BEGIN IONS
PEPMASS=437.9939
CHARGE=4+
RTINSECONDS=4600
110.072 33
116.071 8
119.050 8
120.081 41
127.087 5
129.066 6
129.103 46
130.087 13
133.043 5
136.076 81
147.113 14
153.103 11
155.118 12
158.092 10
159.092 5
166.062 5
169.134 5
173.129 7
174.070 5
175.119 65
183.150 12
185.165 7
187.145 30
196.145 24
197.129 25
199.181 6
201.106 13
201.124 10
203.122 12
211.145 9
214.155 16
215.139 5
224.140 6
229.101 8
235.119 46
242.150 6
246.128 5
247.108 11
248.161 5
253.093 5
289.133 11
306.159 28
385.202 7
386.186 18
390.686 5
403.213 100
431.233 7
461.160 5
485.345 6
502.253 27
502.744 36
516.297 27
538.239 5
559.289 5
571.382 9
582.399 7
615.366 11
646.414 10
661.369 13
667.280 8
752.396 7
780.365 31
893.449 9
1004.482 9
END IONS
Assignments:
y1	175.12
y2	306.16
y3	403.21
y4	516.30
y5	615.37
b2	242.15
y1-NH3	158.09
y2-NH3	289.13
y3-H2O	385.20
y3-NH3	386.19
b2-H2O	224.14
b6-NH3	752.40
b8-NH3	1004.48
b8-H2O++	502.25
b8-NH3++	502.74
b9-NH3++	559.29
a2	214.16
internal REHD	538.24
imm H	110.07
Likeliest peptide: QILEREHDLVLPMR (90%)
Theoretical neutral mass: 1747.9403 Da
Precursor error: +3.5 ppm
Share of listed intensity explained: 41%
Bond coverage: 6 of 13
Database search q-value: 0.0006
Taxon: Mus musculus
Residues the ladder does not order: Q1-I2, L3-L9

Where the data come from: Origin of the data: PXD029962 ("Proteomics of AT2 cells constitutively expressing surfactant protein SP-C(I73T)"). Sample: Mus musculus. Experimental condition: strain: C57BL/6J; material: isolated lung alveolar type 2 cells; genotype: Sftpc I73T knock-in (I73T/CreERT). Digested with trypsin. Recorded with HCD fragmentation (instrument: Q Exactive HF).